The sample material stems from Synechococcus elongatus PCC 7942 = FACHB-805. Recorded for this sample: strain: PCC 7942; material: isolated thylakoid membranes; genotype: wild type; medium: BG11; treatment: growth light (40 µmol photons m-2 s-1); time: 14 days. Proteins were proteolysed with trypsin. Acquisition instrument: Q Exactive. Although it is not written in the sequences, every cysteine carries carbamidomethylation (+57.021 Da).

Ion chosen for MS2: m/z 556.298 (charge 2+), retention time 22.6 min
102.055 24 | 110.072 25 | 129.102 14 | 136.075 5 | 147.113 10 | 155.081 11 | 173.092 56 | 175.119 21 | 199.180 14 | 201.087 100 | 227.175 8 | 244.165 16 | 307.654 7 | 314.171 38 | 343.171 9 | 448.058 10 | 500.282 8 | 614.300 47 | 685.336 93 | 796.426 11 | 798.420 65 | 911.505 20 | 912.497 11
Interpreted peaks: 175.119 [y1], 614.300 [y5], 307.654 [y5++], 685.336 [y6], 343.171 [y6++], 798.420 [y7], 911.505 [y8], 201.087 [b2], 314.171 [b3], 173.092 [a2], 199.180 [internal IL-CO], 227.175 [internal IL], 102.055 [imm. E], 110.072 [imm. H]
Candidate: AEILASQHSR 0.99
Modified residues: none | Molecular formula: C46H78N16O16 | Calculated mass: 1110.5782 Da | Matched intensity: 84% | Backbone bonds with an ion: 5 of 9 | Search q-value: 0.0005 | Protein match: HlyC/CorC family transporter (Synpcc7942_0187, Q31RV0) | Position in protein: 218-227 | Organism: Synechococcus elongatus | Measured neutral mass: 1110.581 Da | Order taken from the database: A1-E2, S6-S9